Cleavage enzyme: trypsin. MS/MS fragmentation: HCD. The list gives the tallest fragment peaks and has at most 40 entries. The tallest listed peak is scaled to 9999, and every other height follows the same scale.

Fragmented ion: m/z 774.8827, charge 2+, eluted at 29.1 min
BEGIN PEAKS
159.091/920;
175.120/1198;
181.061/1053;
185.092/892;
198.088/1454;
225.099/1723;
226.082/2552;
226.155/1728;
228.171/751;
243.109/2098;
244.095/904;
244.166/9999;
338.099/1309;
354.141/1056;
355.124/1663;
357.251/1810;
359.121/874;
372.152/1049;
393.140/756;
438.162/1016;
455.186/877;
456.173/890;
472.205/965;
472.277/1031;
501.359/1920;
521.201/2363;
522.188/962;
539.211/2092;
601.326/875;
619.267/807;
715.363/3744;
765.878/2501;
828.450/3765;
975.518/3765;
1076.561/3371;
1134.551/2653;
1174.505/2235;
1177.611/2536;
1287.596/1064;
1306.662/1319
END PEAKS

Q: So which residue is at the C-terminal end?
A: Lysine [K].

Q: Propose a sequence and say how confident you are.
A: QNETTFLNEDLPK (confidence 0.99)

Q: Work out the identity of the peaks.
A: 225.099 = b2-H2O, 226.082 = b2-NH3, 226.155 = y2-H2O, 243.109 = b2, 244.095 = int. NE, 244.166 = y2, 354.141 = b3-H2O, 355.124 = b3-NH3, 357.251 = y3, 359.121 = int. NED, 372.152 = b3, 455.186 = b4-H2O, 456.173 = b4-NH3, 472.205 = int. LNED, 472.277 = y4, 601.326 = y5, 715.363 = y6, 765.878 = prec-H2O^2, 828.450 = y7, 975.518 = y8, 1076.561 = y9, 1174.505 = b10-H2O, 1177.611 = y10, 1287.596 = b11-H2O, 1306.662 = y11

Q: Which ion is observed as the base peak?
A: m/z 244.166 = y2; the last 2 residues (PK), charge 1+.

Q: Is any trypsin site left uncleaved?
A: No missed sites.

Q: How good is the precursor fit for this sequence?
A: The theoretical m/z is 774.8807, which gives an error of +2.6 ppm.

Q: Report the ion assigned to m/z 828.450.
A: The ion y7 gives the peak at m/z 828.450; it corresponds to the last 7 residues (LNEDLPK), charge 1+.